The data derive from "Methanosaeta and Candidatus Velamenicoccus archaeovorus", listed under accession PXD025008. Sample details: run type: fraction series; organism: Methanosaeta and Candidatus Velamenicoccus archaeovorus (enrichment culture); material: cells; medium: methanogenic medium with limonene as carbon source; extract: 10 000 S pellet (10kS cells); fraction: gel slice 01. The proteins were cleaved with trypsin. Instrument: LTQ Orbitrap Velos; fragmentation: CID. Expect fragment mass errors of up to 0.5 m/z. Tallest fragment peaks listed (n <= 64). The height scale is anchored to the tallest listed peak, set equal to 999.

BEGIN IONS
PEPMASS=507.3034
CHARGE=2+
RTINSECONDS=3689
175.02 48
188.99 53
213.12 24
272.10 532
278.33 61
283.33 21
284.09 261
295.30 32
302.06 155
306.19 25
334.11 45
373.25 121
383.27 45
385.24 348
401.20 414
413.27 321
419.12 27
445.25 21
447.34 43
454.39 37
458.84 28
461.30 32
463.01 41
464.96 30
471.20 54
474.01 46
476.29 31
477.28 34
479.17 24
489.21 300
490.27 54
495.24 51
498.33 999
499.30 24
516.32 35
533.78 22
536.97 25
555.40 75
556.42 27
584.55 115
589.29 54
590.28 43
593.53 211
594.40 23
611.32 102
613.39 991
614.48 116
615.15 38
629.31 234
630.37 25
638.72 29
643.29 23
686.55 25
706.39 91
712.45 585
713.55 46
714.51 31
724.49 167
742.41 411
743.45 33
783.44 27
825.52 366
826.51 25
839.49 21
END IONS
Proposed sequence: STLVDLIPR (99%)
Modified residues: none; Molecular formula: C45H80N12O14; Error: +0.5 ppm; Intensity explained: 65%; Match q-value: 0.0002; Order not fixed by the main ion series: S1-T2
Fragment ions:
mz,ion
613.39,y5
712.45,y6
272.10,y2
401.20,b4
742.41,b7
825.52,y7
385.24,y3
413.27,y7++
284.09,b3-H2O
629.31,b6
724.49,b7-H2O
302.06,b3
373.25,a4
614.48,y5 13C
611.32,b6-H2O
188.99,b2
175.02,y1
713.55,y6 13C
383.27,b4-H2O
516.32,b5
743.45,b7 13C
826.51,y7 13C
630.37,b6 13C
839.49,b8